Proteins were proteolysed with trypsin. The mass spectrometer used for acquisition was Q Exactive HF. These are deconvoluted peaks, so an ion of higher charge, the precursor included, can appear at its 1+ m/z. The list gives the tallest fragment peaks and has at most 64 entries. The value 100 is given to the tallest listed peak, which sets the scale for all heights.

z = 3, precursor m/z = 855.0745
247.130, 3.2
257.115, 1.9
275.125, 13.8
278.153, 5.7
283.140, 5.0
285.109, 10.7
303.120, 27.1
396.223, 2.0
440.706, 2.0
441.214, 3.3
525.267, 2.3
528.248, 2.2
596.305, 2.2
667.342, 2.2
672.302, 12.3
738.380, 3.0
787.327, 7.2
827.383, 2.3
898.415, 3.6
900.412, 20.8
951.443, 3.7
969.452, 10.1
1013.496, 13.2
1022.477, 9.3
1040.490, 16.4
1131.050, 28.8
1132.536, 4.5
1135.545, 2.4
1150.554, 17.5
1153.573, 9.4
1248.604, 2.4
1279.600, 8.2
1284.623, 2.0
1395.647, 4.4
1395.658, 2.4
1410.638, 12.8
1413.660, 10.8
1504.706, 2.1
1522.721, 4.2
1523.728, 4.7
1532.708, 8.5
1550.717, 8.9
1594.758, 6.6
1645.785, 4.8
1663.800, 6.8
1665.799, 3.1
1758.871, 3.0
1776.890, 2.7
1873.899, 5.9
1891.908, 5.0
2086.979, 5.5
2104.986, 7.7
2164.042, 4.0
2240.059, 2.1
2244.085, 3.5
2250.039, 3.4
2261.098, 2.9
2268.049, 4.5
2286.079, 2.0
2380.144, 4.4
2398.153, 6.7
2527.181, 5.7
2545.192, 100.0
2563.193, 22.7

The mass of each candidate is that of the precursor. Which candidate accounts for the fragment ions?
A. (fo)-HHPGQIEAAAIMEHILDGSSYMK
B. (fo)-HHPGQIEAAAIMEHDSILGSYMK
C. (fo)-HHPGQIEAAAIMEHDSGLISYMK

(fo)-HHPGQIEAAAIMEHILDGSSYMK (A).

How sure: 0.85
Fragment matches: 275.125 is a2; 278.153 is y2; 283.140 is PGQ internal; 285.109 is b2-H2O; 303.120 is b2; 396.223 is PGQI internal; 440.706 is b8-H2O++; 441.214 is y3; 525.267 is PGQIE internal; 528.248 is y4; 596.305 is PGQIEA internal; 672.302 is y6; 787.327 is y7; 827.383 is b7; 898.415 is b8; 900.412 is y8; 951.443 is b9-H2O; 969.452 is b9; 1013.496 is y9; 1022.477 is b10-H2O; 1040.490 is b10; 1131.050 is y21++; 1132.536 is y10-H2O; 1150.554 is y10; 1153.573 is b11; 1279.600 is y11; 1284.623 is b12; 1395.647 is b13-H2O; 1410.638 is y12; 1413.660 is b13; 1522.721 is a14; 1523.728 is y13; 1532.708 is b14-H2O; 1550.717 is b14; 1594.758 is y14; 1645.785 is b15-H2O; 1663.800 is b15; 1665.799 is y15; 1758.871 is b16-H2O; 1776.890 is b16; 1873.899 is b17-H2O; 1891.908 is b17; 2104.986 is b20-H2O; 2164.042 is y20; 2244.085 is y21-NH3; 2261.098 is y21; 2268.049 is b21-H2O; 2286.079 is b21; 2380.144 is y22-H2O; 2398.153 is y22; 2563.193 is precursor